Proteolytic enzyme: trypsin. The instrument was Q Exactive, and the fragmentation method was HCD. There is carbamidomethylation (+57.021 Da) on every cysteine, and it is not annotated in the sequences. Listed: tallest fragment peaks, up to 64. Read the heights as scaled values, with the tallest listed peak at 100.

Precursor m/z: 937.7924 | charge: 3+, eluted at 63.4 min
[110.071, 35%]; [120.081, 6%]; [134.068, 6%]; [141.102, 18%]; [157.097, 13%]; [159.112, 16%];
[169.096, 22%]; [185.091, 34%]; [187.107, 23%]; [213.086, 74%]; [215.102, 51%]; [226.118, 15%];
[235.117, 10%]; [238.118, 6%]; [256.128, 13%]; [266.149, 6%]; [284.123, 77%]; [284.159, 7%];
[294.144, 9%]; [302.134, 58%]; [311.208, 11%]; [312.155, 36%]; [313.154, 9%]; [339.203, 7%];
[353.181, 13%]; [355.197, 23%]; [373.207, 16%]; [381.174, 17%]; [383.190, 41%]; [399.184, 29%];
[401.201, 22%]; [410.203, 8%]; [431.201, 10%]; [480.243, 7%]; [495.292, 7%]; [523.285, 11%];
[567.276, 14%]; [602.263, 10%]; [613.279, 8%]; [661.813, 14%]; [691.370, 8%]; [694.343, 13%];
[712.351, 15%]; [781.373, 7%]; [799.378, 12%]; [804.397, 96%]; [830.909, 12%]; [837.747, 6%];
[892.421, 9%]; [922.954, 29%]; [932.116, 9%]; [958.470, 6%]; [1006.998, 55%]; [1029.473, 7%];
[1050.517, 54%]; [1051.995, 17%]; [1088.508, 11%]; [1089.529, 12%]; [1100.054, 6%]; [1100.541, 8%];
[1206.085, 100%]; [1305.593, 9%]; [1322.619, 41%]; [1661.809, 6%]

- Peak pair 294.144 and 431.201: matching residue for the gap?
  The match is histidine (H): gap 137.057, residue mass 137.059.

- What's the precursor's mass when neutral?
  M = (m/z − 1.00728) × 3 = 2810.355 Da.

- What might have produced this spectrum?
  VDSVPDVSPAPSPAGIPHGSQTIGNHFQ
Confidence in the match: 99%
Other contenders: none

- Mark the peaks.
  [(1206.085, "y24^2"), (284.123, "b3-18"), (213.086, "PD internal"), (302.134, "b3"), (1006.998, "y20^2"), (1050.517, "y21^2"), (215.102, "b2"), (1322.619, "y12"), (383.190, "b4-18"), (312.155, "VPD internal"), (110.071, "imm(H)"), (185.091, "SP internal"), (399.184, "DSVP internal"), (922.954, "y18^2"), (187.107, "a2"), (355.197, "VSPA internal"), (401.201, "b4"), (169.096, "PA internal"), (141.102, "PA-28 internal"), (373.207, "a4"), (226.118, "PAG internal"), (712.351, "b7"), (567.276, "PDVSPA internal"), (661.813, "y12^2"), (256.128, "SPA internal"), (353.181, "SPAP internal"), (694.343, "b7-18"), (157.097, "SP-28 internal"), (830.909, "y16^2"), (799.378, "b8"), (523.285, "PSPAGI internal"), (1088.508, "y10"), (602.263, "y5"), (235.117, "PH internal"), (431.201, "y3"), (294.144, "y2"), (1305.593, "y12-17"), (932.116, "prec-17^3"), (613.279, "b6"), (410.203, "PSPAG internal"), (480.243, "b5-18"), (339.203, "PAGI internal"), (284.159, "SVP internal"), (781.373, "b8-18"), (1100.054, "y22^2"), (958.470, "y19^2"), (238.118, "SPA-18 internal"), (266.149, "PAP internal"), (120.081, "imm(F)")]